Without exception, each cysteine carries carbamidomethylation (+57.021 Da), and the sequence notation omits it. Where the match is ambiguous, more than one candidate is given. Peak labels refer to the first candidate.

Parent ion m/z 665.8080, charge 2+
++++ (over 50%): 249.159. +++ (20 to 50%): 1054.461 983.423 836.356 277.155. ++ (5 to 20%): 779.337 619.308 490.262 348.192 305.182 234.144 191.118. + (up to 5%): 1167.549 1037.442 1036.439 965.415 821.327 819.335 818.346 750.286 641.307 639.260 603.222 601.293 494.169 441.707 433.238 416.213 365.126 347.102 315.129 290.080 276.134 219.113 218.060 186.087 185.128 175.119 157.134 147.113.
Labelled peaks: {"147.113": "y1", "234.144": "y2", "305.182": "y3", "433.238": "y4", "490.262": "y5", "619.308": "y6", "779.337": "y7", "836.356": "y8", "983.423": "y9", "1054.461": "y10", "1167.549": "y11", "277.155": "b2", "348.192": "b3", "416.213": "y4-NH3", "601.293": "y6-H2O", "818.346": "y8-H2O", "819.335": "y8-NH3", "965.415": "y9-H2O", "1037.442": "y10-NH3", "249.159": "a2", "157.134": "int(IA-CO)", "185.128": "int(IA)", "186.087": "int(GQ)", "191.118": "int(AF-CO)", "218.060": "int(GC)", "219.113": "int(AF)", "276.134": "int(AFG)", "290.080": "int(CE)", "315.129": "int(EGQ)", "347.102": "int(GCE)", "365.126": "int(FGC)", "494.169": "int(FGCE)"}
Interpretation: YIAFGCEGQASK (firm)
PTMs: only the fixed ones
Monoisotopic mass: 1329.6023 Da
Explained intensity: 95%
Backbone bonds with an ion: 11 of 11
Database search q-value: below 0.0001
Protein match: Fructose-1,6-bisphosphate aldolase (cbbA3, Q1LR37)
Measured neutral mass: 1329.601 Da
Residues the ladder does not order: none

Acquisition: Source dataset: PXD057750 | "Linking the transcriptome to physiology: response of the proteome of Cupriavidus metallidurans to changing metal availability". Organism of origin: Cupriavidus metallidurans CH34. Conditions of this sample: medium: Tris-buffered mineral salt medium with sodium gluconate. Digested with trypsin. Acquisition: HCD on Orbitrap Exploris 480.